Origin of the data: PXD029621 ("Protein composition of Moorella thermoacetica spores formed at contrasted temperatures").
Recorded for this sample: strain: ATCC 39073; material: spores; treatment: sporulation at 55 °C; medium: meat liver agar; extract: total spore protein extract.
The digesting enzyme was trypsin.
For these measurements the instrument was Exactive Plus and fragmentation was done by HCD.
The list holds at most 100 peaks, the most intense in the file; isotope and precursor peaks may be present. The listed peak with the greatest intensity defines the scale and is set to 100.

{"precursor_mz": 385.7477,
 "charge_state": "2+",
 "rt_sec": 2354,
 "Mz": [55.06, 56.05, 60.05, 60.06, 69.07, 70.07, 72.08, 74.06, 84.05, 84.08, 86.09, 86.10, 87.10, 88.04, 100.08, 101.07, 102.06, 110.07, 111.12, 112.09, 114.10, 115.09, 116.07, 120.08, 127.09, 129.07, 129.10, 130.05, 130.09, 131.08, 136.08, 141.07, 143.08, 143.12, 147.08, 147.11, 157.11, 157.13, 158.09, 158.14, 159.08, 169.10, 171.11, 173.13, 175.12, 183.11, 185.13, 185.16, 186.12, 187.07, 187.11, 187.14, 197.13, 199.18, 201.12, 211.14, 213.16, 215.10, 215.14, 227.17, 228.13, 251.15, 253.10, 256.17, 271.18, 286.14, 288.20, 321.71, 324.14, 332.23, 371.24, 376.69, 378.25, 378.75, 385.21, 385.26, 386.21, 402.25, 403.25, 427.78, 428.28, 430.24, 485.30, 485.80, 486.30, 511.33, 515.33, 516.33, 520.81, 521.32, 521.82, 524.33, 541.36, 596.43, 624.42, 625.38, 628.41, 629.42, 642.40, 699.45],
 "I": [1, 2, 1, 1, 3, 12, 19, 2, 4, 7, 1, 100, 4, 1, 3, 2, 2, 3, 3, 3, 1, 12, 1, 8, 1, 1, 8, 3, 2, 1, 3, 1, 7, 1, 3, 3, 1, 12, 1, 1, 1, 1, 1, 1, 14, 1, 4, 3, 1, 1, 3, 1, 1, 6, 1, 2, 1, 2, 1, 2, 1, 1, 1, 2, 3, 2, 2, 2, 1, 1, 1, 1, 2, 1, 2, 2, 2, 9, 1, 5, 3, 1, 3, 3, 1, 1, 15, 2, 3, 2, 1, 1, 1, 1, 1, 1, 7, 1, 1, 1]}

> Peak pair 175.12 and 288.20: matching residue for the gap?
The step is 113.08; leucine or isoleucine (L/I) has residue mass 113.08 and matches it.

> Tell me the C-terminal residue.
R, arginine.

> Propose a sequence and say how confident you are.
AAIINLR (0.99)

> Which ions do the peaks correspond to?
86.10 (imm L/I), 87.10 (imm L/I M+1), 112.09 (imm R-NH3), 115.09 (a2+), 143.08 (b2+), 157.11 (y1-H2O+), 157.13 (int(AI-CO)), 158.09 (y1-NH3+), 158.14 (int(AI-CO) M+1), 175.12 (y1+), 185.13 (int(AI)), 199.18 (int(II-CO)), 227.17 (int(II)), 228.13 (int(IN)), 256.17 (b3+), 288.20 (y2+), 402.25 (y3+), 403.25 (y3+ M+1), 515.33 (y4+), 516.33 (y4+ M+1), 628.41 (y5+), 629.42 (y5+ M+1), 699.45 (y6+)

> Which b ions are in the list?
b2 and b3.